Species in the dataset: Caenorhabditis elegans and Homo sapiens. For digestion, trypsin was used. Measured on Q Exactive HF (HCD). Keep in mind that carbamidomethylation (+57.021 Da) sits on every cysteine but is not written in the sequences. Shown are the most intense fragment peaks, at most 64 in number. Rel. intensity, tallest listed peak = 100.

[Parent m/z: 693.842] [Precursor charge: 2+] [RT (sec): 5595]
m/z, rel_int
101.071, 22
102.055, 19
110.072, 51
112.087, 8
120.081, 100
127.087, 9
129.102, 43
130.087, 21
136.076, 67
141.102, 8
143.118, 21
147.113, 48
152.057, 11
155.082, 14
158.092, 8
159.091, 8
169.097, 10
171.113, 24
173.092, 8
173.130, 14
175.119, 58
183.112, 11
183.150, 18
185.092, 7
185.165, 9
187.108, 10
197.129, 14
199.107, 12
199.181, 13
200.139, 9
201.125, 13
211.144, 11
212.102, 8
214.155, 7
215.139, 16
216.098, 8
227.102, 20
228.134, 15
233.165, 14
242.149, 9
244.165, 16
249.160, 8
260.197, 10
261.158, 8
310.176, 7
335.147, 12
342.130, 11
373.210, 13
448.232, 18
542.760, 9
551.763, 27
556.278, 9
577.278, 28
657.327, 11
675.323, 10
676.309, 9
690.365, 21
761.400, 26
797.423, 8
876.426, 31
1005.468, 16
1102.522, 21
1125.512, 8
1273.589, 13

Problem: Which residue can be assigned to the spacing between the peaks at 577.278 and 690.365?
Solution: For a gap of 113.087, the match is leucine or isoleucine (L/I), with residue mass 113.084.

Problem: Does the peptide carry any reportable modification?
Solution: None.

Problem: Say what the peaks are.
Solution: y1 +R (175.119), y2 +C (335.147), y3 +I (448.232), y4 +E (577.278), y5 +L (690.365), y6 +A (761.400), y7 +D (876.426), y8 +E (1005.468), y9 +P (1102.522), y9^2+ (551.763), y12 +GGG (1273.589), b2 +LG (171.113), b3 +G (228.134), y1-NH3 (158.092), y9-H2O^2+ (542.760), a2 (143.118), a3 (200.139), internal-GGP (212.102), internal-PED (342.130), E immonium (102.055), R-NH3 immonium (112.087)

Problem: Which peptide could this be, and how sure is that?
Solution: LGGGPEDALEICR
Probability: 0.99

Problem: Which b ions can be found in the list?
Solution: b2 and b3.

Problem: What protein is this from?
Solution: Serine/threonine-protein kinase akt-1 (akt-1, Q17941, Caenorhabditis elegans), residues 434 to 446.

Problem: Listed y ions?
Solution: y1, y2, y3, y4, y5, y6, y7, y8, y9 and y12.